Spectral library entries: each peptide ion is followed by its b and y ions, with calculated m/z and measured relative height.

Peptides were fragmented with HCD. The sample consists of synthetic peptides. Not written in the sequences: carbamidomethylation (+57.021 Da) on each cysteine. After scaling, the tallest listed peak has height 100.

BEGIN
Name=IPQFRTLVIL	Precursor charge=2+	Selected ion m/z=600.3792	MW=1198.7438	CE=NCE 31
# m/z	RA	annotation
132.102	16	y1
211.144	12	b2
245.186	54	y2
339.203	3	b3
344.254	2	y3
372.214	23	b6²⁺
428.756	24	b7²⁺
478.290	88	b8²⁺
486.271	1	b4
534.832	16	b9²⁺
543.837	66	y9²⁺
642.372	3	b5
714.487	3	y6
743.420	12	b6
856.504	19	b7
861.556	16	y7
955.572	100	b8
989.614	30	y8
1068.656	15	b9
1086.667	24	y9
END

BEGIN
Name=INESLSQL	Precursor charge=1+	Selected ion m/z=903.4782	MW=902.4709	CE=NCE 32
# m/z	RA	annotation
228.134	100	b2
260.160	27	y2
347.193	27	y3
357.177	84	b3
444.209	89	b4
460.277	7	y4
557.293	27	b5
644.325	20	b6
772.384	11	b7
END

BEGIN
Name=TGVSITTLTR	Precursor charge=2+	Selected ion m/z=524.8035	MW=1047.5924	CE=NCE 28
# m/z	RA	annotation
159.076	19	b2
175.119	2	y1
258.145	21	b3
276.167	4	y2
345.177	9	b4
352.719	1	y6²⁺
389.251	4	y3
445.769	4	y8²⁺
458.261	3	b5
490.298	14	y4
591.346	64	y5
704.430	26	y6
773.440	3	b8
791.462	100	y7
890.531	8	y8
947.552	4	y9
END